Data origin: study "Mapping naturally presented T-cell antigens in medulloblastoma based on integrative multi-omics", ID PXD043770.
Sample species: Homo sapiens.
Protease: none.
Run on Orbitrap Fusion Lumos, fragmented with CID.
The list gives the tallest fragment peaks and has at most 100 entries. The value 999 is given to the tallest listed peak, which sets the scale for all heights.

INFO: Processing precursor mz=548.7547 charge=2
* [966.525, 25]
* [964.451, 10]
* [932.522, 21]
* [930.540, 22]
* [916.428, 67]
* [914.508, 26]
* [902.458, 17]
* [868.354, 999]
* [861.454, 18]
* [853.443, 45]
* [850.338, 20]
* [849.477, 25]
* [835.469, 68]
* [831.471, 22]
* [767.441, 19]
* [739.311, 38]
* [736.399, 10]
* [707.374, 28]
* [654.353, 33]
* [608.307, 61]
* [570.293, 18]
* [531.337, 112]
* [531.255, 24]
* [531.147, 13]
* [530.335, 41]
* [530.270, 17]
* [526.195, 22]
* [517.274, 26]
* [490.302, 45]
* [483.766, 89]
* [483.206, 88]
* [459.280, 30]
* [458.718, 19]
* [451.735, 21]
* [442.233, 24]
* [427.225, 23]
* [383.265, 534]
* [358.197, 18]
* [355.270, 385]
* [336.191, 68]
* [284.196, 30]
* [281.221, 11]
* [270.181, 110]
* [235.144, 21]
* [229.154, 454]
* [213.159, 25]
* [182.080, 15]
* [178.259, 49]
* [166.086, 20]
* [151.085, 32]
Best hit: M(ox)PFSPYEPL (prob. 60%) or M(ox)KGMTSSEPI (prob. 20%)
More than one peptide fits the precursor and some of the fragments.
Peak labels (first sequence):
y2 229.154
y3 358.197
b6 739.311
b7-18 850.338
b7 868.354